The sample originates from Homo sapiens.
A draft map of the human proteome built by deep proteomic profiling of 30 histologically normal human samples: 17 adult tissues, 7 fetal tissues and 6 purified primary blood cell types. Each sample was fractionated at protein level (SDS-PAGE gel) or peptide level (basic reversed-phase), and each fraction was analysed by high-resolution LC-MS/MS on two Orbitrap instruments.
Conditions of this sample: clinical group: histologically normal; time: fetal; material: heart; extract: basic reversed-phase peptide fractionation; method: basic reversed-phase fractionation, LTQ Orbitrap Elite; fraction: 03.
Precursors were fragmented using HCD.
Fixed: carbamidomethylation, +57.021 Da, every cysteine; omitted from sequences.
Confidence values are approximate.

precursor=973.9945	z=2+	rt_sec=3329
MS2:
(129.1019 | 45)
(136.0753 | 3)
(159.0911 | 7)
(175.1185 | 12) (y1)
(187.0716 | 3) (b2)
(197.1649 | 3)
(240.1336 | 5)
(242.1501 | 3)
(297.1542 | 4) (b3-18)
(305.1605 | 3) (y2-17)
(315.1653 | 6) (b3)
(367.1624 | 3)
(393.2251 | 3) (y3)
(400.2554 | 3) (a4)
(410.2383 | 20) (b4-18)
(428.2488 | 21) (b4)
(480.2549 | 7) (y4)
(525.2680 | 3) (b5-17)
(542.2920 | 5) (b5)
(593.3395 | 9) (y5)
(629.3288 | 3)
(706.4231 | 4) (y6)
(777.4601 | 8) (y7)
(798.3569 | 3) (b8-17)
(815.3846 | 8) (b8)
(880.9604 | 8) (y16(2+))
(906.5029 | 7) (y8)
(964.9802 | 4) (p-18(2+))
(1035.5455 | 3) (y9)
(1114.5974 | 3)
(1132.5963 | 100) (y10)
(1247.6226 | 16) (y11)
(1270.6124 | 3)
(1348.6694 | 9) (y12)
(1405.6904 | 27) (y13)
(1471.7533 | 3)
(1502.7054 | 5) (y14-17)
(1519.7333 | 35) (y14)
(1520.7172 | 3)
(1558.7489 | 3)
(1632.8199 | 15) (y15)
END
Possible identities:
1. GEKLNGTDPEEAILSAFR, probability 99%
PTMs: none; Formula: C84H135N23O30; Calculated mass: 1945.9745 Da; Backbone bonds with an ion: 15 of 17; Protein: Myosin regulatory light chain 2, atrial isoform (MYL7, Q01449); Residues: 95-112; Taxon: Homo sapiens; Order taken from the database: G1-E2, A16-F17